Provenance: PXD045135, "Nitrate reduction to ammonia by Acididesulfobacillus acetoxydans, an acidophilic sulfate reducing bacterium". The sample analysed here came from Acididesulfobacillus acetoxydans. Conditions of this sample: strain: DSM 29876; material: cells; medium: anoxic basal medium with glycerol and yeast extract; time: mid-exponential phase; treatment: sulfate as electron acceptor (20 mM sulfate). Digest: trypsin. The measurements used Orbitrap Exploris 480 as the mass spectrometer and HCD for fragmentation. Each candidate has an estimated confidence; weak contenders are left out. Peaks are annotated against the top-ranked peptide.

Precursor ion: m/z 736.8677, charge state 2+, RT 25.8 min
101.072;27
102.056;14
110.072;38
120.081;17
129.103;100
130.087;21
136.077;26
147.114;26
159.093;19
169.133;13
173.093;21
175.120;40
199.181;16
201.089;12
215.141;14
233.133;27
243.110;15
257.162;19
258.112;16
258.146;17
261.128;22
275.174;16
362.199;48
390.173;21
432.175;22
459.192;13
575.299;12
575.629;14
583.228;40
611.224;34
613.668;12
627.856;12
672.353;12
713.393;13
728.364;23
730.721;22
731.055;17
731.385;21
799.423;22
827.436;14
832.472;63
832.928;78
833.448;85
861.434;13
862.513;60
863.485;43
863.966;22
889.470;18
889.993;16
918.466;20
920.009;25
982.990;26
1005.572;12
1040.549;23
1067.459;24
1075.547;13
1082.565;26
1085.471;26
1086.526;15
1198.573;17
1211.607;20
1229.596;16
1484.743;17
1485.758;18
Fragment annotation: [(147.114, "y1"), (275.174, "y2"), (862.513, "y7"), (611.224, "b5"), (1085.471, "b9"), (1198.573, "b10"), (129.103, "y1-H2O"), (130.087, "y1-NH3"), (257.162, "y2-H2O"), (258.146, "y2-NH3"), (1067.459, "b9-H2O"), (583.228, "a5"), (728.364, "parent-NH3++"), (101.072, "imm. Q"), (110.072, "imm. H"), (136.077, "imm. Y"), (159.093, "imm. W")]
Putative IDs:
1) GDWDHPYLTLQK, 0.90
Modified residues: none
Calculated mass: 1471.7096 Da
Precursor mass error: +7.6 ppm
Backbone bonds with an ion: 4 of 11
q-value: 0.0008
Organism: Acididesulfobacillus acetoxydans
Stretches of unproven order: G1-H5, P6-T9